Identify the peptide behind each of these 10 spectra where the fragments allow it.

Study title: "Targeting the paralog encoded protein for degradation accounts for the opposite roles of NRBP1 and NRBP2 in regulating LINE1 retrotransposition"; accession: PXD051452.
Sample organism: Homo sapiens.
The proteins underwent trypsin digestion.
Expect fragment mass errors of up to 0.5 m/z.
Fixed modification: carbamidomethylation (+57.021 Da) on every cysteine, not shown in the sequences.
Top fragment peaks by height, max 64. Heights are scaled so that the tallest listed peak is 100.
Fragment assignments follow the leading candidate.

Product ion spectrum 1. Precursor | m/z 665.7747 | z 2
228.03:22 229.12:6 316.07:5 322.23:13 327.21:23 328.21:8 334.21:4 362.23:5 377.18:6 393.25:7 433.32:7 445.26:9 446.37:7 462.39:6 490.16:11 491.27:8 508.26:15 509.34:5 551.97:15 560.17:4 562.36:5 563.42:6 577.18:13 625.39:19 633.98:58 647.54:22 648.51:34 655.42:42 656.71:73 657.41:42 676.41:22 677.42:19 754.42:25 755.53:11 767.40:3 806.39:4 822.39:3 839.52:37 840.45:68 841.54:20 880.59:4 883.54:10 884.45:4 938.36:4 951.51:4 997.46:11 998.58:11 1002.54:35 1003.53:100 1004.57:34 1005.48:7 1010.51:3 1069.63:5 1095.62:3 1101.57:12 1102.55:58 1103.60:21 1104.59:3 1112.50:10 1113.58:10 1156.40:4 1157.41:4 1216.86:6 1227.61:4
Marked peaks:
mz,ion
322.23,y2
393.25,y3
508.26,y4
655.42,y5
754.42,y6
883.54,y7
997.46,y8
1112.50,y9
334.21,b3
577.18,b5
676.41,b6
938.36,b8
1156.40,b10
316.07,b3-H2O
560.17,b5-NH3
806.39,b7-NH3
656.71,p-H2O^2+
509.34,y4 13C
755.53,y6 13C
884.45,y7 13C
Top hit: M(+15.99)ADNEVM(+15.99)DAFR 99%
Chemical formula: C53H83N15O21S2 | Neutral mass: 1329.535 Da | Order not shown by the fragments: M1-A2

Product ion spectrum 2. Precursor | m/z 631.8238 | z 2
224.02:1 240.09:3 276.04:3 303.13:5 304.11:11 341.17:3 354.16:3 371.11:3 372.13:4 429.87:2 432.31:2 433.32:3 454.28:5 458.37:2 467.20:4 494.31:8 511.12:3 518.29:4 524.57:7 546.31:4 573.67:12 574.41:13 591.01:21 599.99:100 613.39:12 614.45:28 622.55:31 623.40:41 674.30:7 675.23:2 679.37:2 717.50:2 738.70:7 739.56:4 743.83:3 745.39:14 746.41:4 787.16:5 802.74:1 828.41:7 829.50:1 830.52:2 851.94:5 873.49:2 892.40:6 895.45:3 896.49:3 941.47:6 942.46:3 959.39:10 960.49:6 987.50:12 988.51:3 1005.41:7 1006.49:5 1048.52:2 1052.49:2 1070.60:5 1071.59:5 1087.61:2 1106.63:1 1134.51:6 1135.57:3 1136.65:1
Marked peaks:
mz,ion
304.11,y2
546.31,y4
674.30,y5
745.39,y6
892.40,y7
1005.41,y8
1134.51,y9
371.11,b3
518.29,b4
830.52,b7
959.39,b8
987.50,y8-H2O
494.31,y8-H2O^2+
240.09,b2-H2O
354.16,b3-NH3
941.47,b8-H2O
1070.60,b9-H2O
622.55,p-H2O^2+
675.23,y5 13C
746.41,y6 13C
960.49,b8 13C
1006.49,y8 13C
1135.57,y9 13C
Top hit: KEIM(+15.99)AQLEER 99%
Chemical formula: C52H91N15O19S | Neutral mass: 1261.633 Da | Order not shown by the fragments: E9-R10

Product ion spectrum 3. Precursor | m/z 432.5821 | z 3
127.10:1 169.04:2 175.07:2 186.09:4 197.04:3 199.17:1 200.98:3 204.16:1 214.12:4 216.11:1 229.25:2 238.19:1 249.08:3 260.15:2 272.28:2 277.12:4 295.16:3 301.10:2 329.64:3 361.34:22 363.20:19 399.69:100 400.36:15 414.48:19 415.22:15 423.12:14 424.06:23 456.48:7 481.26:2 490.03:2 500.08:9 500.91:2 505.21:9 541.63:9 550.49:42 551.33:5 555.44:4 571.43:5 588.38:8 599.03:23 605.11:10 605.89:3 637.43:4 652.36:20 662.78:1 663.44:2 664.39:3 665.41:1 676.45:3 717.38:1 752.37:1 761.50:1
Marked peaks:
mz,ion
500.08,y10^2+
550.49,y11^2+
599.03,y12^2+
399.69,y12^3+
197.04,b2
277.12,b6^2+
363.20,y7-H2O^2+
169.04,a2
Top hit: VPTSAPSLGKPNK 90%
Chemical formula: C57H98N16O18 | Neutral mass: 1294.724 Da | Order not shown by the fragments: S4-P6, S7-K13

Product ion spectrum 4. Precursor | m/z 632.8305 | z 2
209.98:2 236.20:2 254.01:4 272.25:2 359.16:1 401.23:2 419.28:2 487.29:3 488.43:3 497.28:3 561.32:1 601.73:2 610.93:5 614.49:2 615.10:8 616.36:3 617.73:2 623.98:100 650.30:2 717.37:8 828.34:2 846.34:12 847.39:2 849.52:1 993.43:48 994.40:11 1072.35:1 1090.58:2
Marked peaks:
mz,ion
993.43,y9
497.28,y9^2+
254.01,b3-H2O
623.98,p-H2O^2+
994.40,y9 13C
Top hit: SSPSLSYPSALR 30%
Neutral mass: 1263.646 Da

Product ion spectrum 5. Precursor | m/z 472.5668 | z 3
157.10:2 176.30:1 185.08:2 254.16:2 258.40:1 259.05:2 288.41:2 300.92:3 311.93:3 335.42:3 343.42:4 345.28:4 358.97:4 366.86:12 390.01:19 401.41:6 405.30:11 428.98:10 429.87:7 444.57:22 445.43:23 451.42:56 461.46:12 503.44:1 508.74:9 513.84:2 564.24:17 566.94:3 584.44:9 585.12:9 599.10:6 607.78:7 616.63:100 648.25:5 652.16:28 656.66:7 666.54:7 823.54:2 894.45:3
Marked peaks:
mz,ion
444.57,y6^2+
508.74,y7^2+
616.63,y9^2+
652.16,y10^2+
185.08,b2
666.54,b6
405.30,y9-H2O^3+
428.98,y10-H2O^3+
254.16,b3-H2O
648.25,b6-H2O
564.24,y8-NH3^2+ or y8-H2O^2+
Top hit: LASEKHQHM(+15.99)YR 98%
Chemical formula: C60H94N20O18S | Neutral mass: 1414.679 Da | Order not shown by the fragments: S3-E4, Q7-R11

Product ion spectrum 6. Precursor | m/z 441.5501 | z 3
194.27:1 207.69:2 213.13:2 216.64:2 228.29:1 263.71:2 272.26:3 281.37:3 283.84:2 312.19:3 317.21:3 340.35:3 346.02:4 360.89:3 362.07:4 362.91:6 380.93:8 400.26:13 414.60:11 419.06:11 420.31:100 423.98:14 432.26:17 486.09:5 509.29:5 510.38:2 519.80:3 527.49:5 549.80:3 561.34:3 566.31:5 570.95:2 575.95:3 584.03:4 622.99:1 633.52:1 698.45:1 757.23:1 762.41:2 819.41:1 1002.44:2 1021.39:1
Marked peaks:
mz,ion
432.26,y3
561.34,y4
281.37,y4^2+
419.06,y6^2+
527.49,y8^2+
486.09,b4
762.41,b6
340.35,b3-NH3
Top hit: LRSEM(+15.99)EEEKR 99%
Chemical formula: C52H91N17O21S | Neutral mass: 1321.628 Da | Order not shown by the fragments: L1-R2, S3-E4, M5-E6, E8-R10

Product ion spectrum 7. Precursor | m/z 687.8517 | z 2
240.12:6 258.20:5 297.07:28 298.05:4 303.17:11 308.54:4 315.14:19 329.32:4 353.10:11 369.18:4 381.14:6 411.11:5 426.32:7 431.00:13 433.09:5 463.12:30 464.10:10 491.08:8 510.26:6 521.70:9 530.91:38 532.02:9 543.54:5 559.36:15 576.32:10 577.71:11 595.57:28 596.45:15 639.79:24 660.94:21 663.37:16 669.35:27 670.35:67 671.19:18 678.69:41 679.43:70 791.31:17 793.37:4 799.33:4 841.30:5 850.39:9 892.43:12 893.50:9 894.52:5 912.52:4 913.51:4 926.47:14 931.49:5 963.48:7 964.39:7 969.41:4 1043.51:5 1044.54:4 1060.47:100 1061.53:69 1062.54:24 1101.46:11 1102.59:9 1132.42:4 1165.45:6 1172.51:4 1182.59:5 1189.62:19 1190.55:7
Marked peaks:
mz,ion
463.12,y5
576.32,y6
663.37,y7
791.31,y8
892.43,y9
963.48,y10
1060.47,y11
530.91,y11^2+
1189.62,y12
595.57,y12^2+
315.14,b3
799.33,b8
912.52,b9
969.41,b10
559.36,y6-NH3
1043.51,y11-NH3
297.07,b3-H2O
1182.59,b13-H2O
678.69,p-H2O^2+
464.10,y5 13C
1044.54,y11-NH3 13C
1061.53,y11 13C
1190.55,y12 13C
Top hit: GKEPATQSLGGSSR 99%
Chemical formula: C55H95N19O22 | Neutral mass: 1373.689 Da | Order not shown by the fragments: G1-K2, G11-R14

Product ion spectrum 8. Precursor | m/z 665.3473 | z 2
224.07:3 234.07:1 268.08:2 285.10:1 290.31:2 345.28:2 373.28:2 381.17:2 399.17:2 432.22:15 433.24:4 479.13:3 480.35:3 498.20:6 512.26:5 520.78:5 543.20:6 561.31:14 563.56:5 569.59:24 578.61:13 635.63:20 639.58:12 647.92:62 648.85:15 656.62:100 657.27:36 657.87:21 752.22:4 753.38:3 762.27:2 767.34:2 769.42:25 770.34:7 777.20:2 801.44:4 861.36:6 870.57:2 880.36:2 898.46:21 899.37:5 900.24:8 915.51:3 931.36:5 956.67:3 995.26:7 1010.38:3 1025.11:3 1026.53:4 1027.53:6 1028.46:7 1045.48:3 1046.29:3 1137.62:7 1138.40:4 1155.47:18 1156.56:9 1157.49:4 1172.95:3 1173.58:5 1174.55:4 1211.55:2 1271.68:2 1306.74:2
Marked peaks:
mz,ion
432.22,y3
561.31,y4
1045.48,y8
1173.58,y9
285.10,b2
399.17,b3
512.26,b4
769.42,b6
898.46,b7
1026.53,b8
1155.47,b9
543.20,y4-H2O
801.44,y6-NH3
1027.53,y8-H2O
1028.46,y8-NH3
268.08,b2-NH3
381.17,b3-H2O
880.36,b7-H2O
1137.62,b9-H2O
578.61,b9^2+ or y9-H2O^2+
656.62,p-H2O^2+
657.27,p-NH3^2+
433.24,y3 13C
770.34,b6 13C
899.37,b7 13C
1174.55,y9 13C
Top hit: RQNLQEEKER 99%
Chemical formula: C53H92N20O20 | Neutral mass: 1328.680 Da | Order not shown by the fragments: Q5-E6

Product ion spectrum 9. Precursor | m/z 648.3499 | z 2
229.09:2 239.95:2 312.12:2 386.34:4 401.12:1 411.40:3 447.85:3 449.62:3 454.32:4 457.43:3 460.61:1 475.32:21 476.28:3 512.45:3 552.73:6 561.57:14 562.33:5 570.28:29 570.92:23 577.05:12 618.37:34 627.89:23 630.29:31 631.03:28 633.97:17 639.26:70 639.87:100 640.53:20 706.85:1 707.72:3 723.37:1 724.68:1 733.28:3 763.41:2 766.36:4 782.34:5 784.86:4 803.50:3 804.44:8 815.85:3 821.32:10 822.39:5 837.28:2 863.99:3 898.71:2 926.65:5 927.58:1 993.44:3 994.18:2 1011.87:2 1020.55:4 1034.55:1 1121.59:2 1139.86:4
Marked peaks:
mz,ion
475.32,y5
1139.86,y11
570.28,y11^2+
512.45,b4
821.32,b7
386.34,y4-H2O
457.43,y5-H2O
766.36,y8-H2O
803.50,b7-H2O
804.44,b7-NH3
561.57,b11^2+ or y11-H2O^2+
639.26,p-H2O^2+
476.28,y5 13C
822.39,b7 13C
Top hit: RQARPPDASAAR 99%
Chemical formula: C52H90N22O17 | Neutral mass: 1294.685 Da | Order not shown by the fragments: Q2-R4, P5-D7, A8-R12

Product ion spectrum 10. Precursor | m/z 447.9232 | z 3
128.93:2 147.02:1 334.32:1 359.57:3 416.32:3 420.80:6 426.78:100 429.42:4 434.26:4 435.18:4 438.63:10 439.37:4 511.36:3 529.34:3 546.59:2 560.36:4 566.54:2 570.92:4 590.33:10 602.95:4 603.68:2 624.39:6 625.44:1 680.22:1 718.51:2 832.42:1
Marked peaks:
mz,ion
590.33,y5
718.51,y6
416.32,y7^2+
529.34,y9^2+
602.95,y10^2+
511.36,b4
624.39,b5
434.26,b7^2+
625.44,b5 13C
Top hit: HM(+15.99)ILIKDQLSK 99%
Chemical formula: C59H104N16O17S | Neutral mass: 1340.748 Da | Order not shown by the fragments: Q8-K11